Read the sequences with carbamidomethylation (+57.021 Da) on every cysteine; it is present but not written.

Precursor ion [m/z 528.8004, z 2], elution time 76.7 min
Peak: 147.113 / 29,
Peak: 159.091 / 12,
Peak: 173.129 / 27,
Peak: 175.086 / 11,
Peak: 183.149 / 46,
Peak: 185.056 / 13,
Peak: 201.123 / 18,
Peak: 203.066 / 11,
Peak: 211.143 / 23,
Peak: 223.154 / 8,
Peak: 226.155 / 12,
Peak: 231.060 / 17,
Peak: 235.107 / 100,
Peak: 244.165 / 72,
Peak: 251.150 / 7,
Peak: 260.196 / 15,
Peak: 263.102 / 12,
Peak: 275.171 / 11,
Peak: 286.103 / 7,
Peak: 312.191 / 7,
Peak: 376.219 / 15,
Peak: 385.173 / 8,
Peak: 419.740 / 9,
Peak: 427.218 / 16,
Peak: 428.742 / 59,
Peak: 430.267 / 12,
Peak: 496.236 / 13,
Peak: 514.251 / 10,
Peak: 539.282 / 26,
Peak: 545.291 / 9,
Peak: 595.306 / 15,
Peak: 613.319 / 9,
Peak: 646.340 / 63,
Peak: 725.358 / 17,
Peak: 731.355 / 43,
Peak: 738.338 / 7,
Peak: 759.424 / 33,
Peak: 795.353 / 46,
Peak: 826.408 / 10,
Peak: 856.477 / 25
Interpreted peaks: y1 147.113 | a2 173.129 | b2 201.123 | y2-H2O 226.155 | y2 244.165 | PLT internal 312.191 | y8-H2O++ 419.740 | PLTD internal 427.218 | y8++ 428.742 | y4 430.267 | PLTDS internal 514.251 | y5 545.291 | PLTDSV internal 613.319 | y6 646.340 | y7 759.424 | y8 856.477
Proposed peptide: LSPLTDSVPK - firm
Elemental formula: C47H81N11O16
Calculated monoisotopic mass: 1055.5863 Da
Matched intensity: 46%
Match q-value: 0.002
Stretches of unproven order: L1-S2, S7-V8

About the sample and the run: Experimental condition: organism: Bdellovibrio bacteriovorus; material: cells; extract: whole cell extract; method: Q Exactive, HCD, 120 min gradient. Protease: trypsin. Ion dissociation was performed by HCD.